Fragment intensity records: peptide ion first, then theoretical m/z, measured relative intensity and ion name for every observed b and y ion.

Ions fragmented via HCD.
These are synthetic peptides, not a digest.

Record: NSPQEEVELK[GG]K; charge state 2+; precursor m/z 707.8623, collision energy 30
m/z 147.1128 intensidad 4.0 (y1); m/z 202.0822 intensidad 6.0 (b2); m/z 299.1350 intensidad 2.0 (b3); m/z 389.2507 intensidad 6.0 (y2); m/z 502.3347 intensidad 4.0 (y3)
m/z 556.2361 intensidad 1.0 (b5); m/z 558.7984 intensidad 1.0 (y8^2+); m/z 607.3248 intensidad 100.0 (y9^2+); m/z 631.3774 intensidad 7.0 (y4); m/z 650.8408 intensidad 8.0 (y10^2+)
m/z 730.4457 intensidad 8.0 (y5); m/z 859.4883 intensidad 8.0 (y6); m/z 988.5309 intensidad 15.0 (y7); m/z 1116.5895 intensidad 5.0 (y8); m/z 1213.6423 intensidad 12.0 (y9)

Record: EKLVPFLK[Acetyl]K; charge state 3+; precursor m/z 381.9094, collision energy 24
m/z 147.1128 intensidad 4.0 (y1); m/z 215.6548 intensidad 5.0 (y3^2+); m/z 258.1448 intensidad 13.0 (b2); m/z 317.2183 intensidad 44.0 (y2); m/z 337.7154 intensidad 100.0 (y5^2+)
m/z 371.2289 intensidad 14.0 (b3); m/z 430.3024 intensidad 84.0 (y3); m/z 470.2973 intensidad 29.0 (b4); m/z 567.3501 intensidad 9.0 (b5); m/z 577.3708 intensidad 68.0 (y4)
m/z 674.4236 intensidad 38.0 (y5); m/z 714.4185 intensidad 6.0 (b6)

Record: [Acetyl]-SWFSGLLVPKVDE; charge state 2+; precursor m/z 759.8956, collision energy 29
m/z 148.0604 intensidad 8.0 (y1); m/z 263.0874 intensidad 7.0 (y2); m/z 316.1292 intensidad 9.0 (b2); m/z 362.1558 intensidad 1.0 (y3); m/z 463.1976 intensidad 21.0 (b3)
m/z 490.2508 intensidad 5.0 (y4); m/z 550.2296 intensidad 5.0 (b4); m/z 587.3035 intensidad 100.0 (y5); m/z 607.2511 intensidad 16.0 (b5); m/z 686.3719 intensidad 38.0 (y6)
m/z 720.3351 intensidad 31.0 (b6); m/z 799.4560 intensidad 16.0 (y7); m/z 833.4192 intensidad 14.0 (b7); m/z 912.5400 intensidad 3.0 (y8); m/z 932.4876 intensidad 2.0 (b8)
m/z 969.5615 intensidad 10.0 (y9); m/z 1056.5935 intensidad 13.0 (y10); m/z 1203.6620 intensidad 3.0 (y11); m/z 1256.7037 intensidad 3.0 (b11)

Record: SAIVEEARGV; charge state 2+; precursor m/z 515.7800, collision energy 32
m/z 118.0863 intensidad 1.0 (y1); m/z 159.0764 intensidad 20.0 (b2); m/z 175.1077 intensidad 2.0 (y2); m/z 272.1605 intensidad 43.0 (b3); m/z 331.2088 intensidad 4.0 (y3)
m/z 371.2289 intensidad 5.0 (b4); m/z 380.2034 intensidad 3.0 (y7^2+); m/z 402.2459 intensidad 19.0 (y4); m/z 436.7455 intensidad 2.0 (y8^2+); m/z 531.2885 intensidad 28.0 (y5)
m/z 660.3311 intensidad 97.0 (y6); m/z 759.3995 intensidad 100.0 (y7); m/z 856.4523 intensidad 2.0 (b8); m/z 872.4836 intensidad 19.0 (y8)

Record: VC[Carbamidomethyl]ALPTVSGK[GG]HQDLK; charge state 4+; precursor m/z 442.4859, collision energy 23
m/z 147.1128 intensidad 6.0 (y1); m/z 260.1064 intensidad 12.0 (b2); m/z 260.1969 intensidad 31.0 (y2); m/z 331.1435 intensidad 19.0 (b3); m/z 342.8491 intensidad 4.0 (y8^3+)
m/z 375.2238 intensidad 2.0 (y3); m/z 375.8719 intensidad 6.0 (y9^3+); m/z 441.7432 intensidad 3.0 (y6^2+); m/z 441.9054 intensidad 36.0 (y11^3+); m/z 444.2275 intensidad 37.0 (b4)
m/z 470.2540 intensidad 13.0 (y7^2+); m/z 503.2791 intensidad 3.0 (y13^3+); m/z 513.7700 intensidad 100.0 (y8^2+); m/z 541.2803 intensidad 7.0 (b5); m/z 556.6226 intensidad 10.0 (y14^3+)
m/z 563.3042 intensidad 58.0 (y9^2+); m/z 564.2975 intensidad 9.0 (b10^2+); m/z 613.8280 intensidad 25.0 (y10^2+); m/z 640.3413 intensidad 5.0 (y5); m/z 642.3279 intensidad 15.0 (b6)
m/z 662.3544 intensidad 23.0 (y11^2+); m/z 718.8964 intensidad 3.0 (y12^2+); m/z 741.3964 intensidad 1.0 (b7); m/z 1026.5327 intensidad 2.0 (y8)

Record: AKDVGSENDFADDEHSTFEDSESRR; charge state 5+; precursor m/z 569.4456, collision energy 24
m/z 200.1394 intensidad 3.0 (b2); m/z 315.1663 intensidad 2.0 (b3); m/z 317.6670 intensidad 6.0 (y5^2+); m/z 344.1690 intensidad 2.0 (b7^2+); m/z 401.1905 intensidad 2.0 (b8^2+)
m/z 414.2347 intensidad 7.0 (b4); m/z 450.8726 intensidad 2.0 (y11^3+); m/z 458.7040 intensidad 6.0 (b9^2+); m/z 471.2562 intensidad 4.0 (b5); m/z 493.8868 intensidad 4.0 (y12^3+)
m/z 532.2382 intensidad 7.0 (b10^2+); m/z 558.2882 intensidad 5.0 (b6); m/z 563.7598 intensidad 1.0 (y9^2+); m/z 570.5714 intensidad 35.0 (y14^3+); m/z 594.2505 intensidad 100.0 (y15^3+)
m/z 607.2758 intensidad 6.0 (y10^2+); m/z 643.2733 intensidad 43.0 (y16^3+); m/z 675.8053 intensidad 4.0 (y11^2+); m/z 681.6156 intensidad 22.0 (y17^3+); m/z 687.3308 intensidad 6.0 (b7)
m/z 719.6299 intensidad 10.0 (y18^3+); m/z 740.3266 intensidad 2.0 (y12^2+); m/z 797.8400 intensidad 4.0 (y13^2+); m/z 801.3737 intensidad 3.0 (b8); m/z 855.3535 intensidad 8.0 (y14^2+)
m/z 890.8721 intensidad 7.0 (y15^2+); m/z 916.4007 intensidad 6.0 (b9); m/z 964.4063 intensidad 2.0 (y16^2+)

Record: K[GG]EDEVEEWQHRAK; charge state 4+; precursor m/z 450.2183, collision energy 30
m/z 147.1128 intensidad 13.0 (y1); m/z 218.1499 intensidad 5.0 (y2); m/z 320.1879 intensidad 3.0 (y5^2+); m/z 372.1878 intensidad 12.0 (b2); m/z 374.2510 intensidad 12.0 (y3)
m/z 413.2275 intensidad 29.0 (y6^2+); m/z 477.7488 intensidad 30.0 (y7^2+); m/z 487.2147 intensidad 17.0 (b3); m/z 511.3099 intensidad 31.0 (y4); m/z 542.2701 intensidad 100.0 (y8^2+)
m/z 591.8044 intensidad 56.0 (y9^2+); m/z 616.2573 intensidad 41.0 (b4); m/z 639.3685 intensidad 23.0 (y5); m/z 656.3256 intensidad 19.0 (y10^2+); m/z 713.8391 intensidad 18.0 (y11^2+)
m/z 715.3257 intensidad 7.0 (b5); m/z 825.4478 intensidad 14.0 (y6); m/z 954.4904 intensidad 6.0 (y7); m/z 1083.5330 intensidad 4.0 (y8)

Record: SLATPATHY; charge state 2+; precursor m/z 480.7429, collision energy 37
m/z 182.0812 intensidad 7.0 (y1); m/z 201.1234 intensidad 91.0 (b2); m/z 272.1605 intensidad 22.0 (b3); m/z 294.6425 intensidad 22.0 (y5^2+); m/z 319.1401 intensidad 100.0 (y2)
m/z 345.1663 intensidad 2.0 (y6^2+); m/z 373.2082 intensidad 3.0 (b4); m/z 420.1878 intensidad 37.0 (y3); m/z 491.2249 intensidad 18.0 (y4); m/z 588.2776 intensidad 67.0 (y5)
m/z 689.3253 intensidad 10.0 (y6); m/z 760.3624 intensidad 9.0 (y7)

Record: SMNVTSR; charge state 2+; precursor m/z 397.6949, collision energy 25
m/z 175.1190 intensidad 9.0 (y1); m/z 219.0798 intensidad 15.0 (b2); m/z 262.1510 intensidad 4.0 (y2); m/z 333.1227 intensidad 7.0 (b3); m/z 363.1987 intensidad 27.0 (y3)
m/z 462.2671 intensidad 21.0 (y4); m/z 576.3100 intensidad 100.0 (y5); m/z 707.3505 intensidad 2.0 (y6)

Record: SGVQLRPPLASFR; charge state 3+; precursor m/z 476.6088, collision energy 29
m/z 145.0608 intensidad 5.0 (b2); m/z 175.1190 intensidad 5.0 (y1); m/z 244.1292 intensidad 6.0 (b3); m/z 345.7003 intensidad 2.0 (y6^2+); m/z 369.7165 intensidad 2.0 (b7^2+)
m/z 372.1878 intensidad 3.0 (b4); m/z 394.2267 intensidad 6.0 (y7^2+); m/z 409.2194 intensidad 2.0 (y3); m/z 472.2773 intensidad 15.0 (y8^2+); m/z 480.2565 intensidad 8.0 (y4)
m/z 528.8193 intensidad 40.0 (y9^2+); m/z 592.8486 intensidad 100.0 (y10^2+); m/z 593.3406 intensidad 55.0 (y5); m/z 641.3729 intensidad 4.0 (b6); m/z 642.3828 intensidad 17.0 (y11^2+)
m/z 670.8935 intensidad 18.0 (y12^2+); m/z 690.3933 intensidad 4.0 (y6); m/z 787.4461 intensidad 14.0 (y7)

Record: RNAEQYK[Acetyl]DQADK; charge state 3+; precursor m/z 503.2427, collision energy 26
m/z 147.1128 intensidad 9.0 (y1); m/z 236.1192 intensidad 5.0 (b4^2+); m/z 262.1397 intensidad 13.0 (y2); m/z 271.1513 intensidad 5.0 (b2); m/z 288.6348 intensidad 3.0 (y5^2+)
m/z 300.1484 intensidad 9.0 (b5^2+); m/z 333.1768 intensidad 14.0 (y3); m/z 342.1884 intensidad 23.0 (b3); m/z 373.6876 intensidad 15.0 (y6^2+); m/z 455.2193 intensidad 22.0 (y7^2+)
m/z 461.2354 intensidad 17.0 (y4); m/z 466.7329 intensidad 5.0 (b7^2+); m/z 471.2310 intensidad 60.0 (b4); m/z 576.2624 intensidad 100.0 (y5); m/z 599.2896 intensidad 72.0 (b5)
m/z 623.7942 intensidad 3.0 (b10^2+); m/z 746.3679 intensidad 74.0 (y6); m/z 762.3529 intensidad 35.0 (b6); m/z 909.4312 intensidad 44.0 (y7); m/z 932.4584 intensidad 5.0 (b7)
m/z 1037.4899 intensidad 3.0 (y8); m/z 1047.4854 intensidad 1.0 (b8)

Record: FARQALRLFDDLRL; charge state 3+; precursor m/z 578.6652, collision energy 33
m/z 219.1128 intensidad 1.2 (b2); m/z 288.2030 intensidad 18.8 (y2); m/z 375.2139 intensidad 2.5 (b3); m/z 401.2871 intensidad 51.3 (y3); m/z 422.2510 intensidad 5.0 (b7^2+)
m/z 516.3140 intensidad 6.2 (y4); m/z 574.3096 intensidad 2.5 (b5); m/z 609.8408 intensidad 15.0 (b10^2+); m/z 667.3542 intensidad 100.0 (b11^2+); m/z 680.3908 intensidad 2.5 (y11^2+)
m/z 687.3937 intensidad 1.2 (b6); m/z 723.8962 intensidad 3.8 (b12^2+); m/z 778.4094 intensidad 5.0 (y6); m/z 891.4935 intensidad 2.5 (y7)